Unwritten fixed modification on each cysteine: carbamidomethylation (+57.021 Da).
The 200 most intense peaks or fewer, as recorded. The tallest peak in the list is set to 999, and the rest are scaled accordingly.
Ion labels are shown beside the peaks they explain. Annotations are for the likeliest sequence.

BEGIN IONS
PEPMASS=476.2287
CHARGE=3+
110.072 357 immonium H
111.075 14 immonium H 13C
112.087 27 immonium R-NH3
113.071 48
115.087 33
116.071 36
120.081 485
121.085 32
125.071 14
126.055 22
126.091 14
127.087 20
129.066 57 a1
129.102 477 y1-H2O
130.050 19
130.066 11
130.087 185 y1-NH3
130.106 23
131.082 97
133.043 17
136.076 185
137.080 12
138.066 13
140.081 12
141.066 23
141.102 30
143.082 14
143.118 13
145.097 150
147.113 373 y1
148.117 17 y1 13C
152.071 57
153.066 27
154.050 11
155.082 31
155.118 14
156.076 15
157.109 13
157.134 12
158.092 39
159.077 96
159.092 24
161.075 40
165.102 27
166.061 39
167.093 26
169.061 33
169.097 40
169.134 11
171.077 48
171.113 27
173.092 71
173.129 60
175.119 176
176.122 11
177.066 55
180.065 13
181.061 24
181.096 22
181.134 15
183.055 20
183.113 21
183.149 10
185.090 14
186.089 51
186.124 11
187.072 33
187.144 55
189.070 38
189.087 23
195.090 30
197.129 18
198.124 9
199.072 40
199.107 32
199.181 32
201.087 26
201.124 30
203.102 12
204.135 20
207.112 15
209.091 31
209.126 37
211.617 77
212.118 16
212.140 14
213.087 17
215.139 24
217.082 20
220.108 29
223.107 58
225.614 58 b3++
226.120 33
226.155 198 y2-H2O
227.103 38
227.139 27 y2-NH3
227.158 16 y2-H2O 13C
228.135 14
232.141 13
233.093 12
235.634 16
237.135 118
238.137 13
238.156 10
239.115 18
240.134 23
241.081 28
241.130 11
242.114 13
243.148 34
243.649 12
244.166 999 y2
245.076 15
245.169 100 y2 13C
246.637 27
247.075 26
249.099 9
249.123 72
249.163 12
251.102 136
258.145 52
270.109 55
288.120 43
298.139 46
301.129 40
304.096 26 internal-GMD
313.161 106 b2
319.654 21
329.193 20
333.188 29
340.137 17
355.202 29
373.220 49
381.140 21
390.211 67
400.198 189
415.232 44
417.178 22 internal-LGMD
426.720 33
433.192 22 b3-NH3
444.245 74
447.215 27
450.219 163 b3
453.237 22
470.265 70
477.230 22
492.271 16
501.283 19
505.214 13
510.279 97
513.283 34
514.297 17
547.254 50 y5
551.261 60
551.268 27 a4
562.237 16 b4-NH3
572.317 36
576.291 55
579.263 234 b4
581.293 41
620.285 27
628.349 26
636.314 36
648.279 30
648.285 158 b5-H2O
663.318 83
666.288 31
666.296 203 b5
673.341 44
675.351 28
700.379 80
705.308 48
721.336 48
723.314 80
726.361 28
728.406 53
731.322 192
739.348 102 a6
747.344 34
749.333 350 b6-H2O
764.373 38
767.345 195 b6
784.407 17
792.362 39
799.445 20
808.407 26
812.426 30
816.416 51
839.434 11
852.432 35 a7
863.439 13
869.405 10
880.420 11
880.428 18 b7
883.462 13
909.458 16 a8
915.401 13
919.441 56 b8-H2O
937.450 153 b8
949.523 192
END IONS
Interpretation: (fo)-QRHESTLGMDPK [0.90]
Modifications: formylation on the N-terminus; Formula: C58H95N19O21S; Mass error: -2.0 ppm; Matched intensity: 42%; Bond coverage: 9 of 11; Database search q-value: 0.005; Order not fixed by the main ion series: Q1-R2, M9-D10

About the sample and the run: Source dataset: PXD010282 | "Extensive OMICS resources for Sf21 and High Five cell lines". The study's record names Spodoptera frugiperda and Trichoplusia ni. The sample: strain: Sf21; material: cells; extract: tryptic peptides, high pH reversed-phase prefractionated; method: MaxQuant Andromeda peak list, HCD FTMS. Protease: trypsin. The peak lists were processed by MaxQuant, which moves fragments of known charge to their 1+ m/z.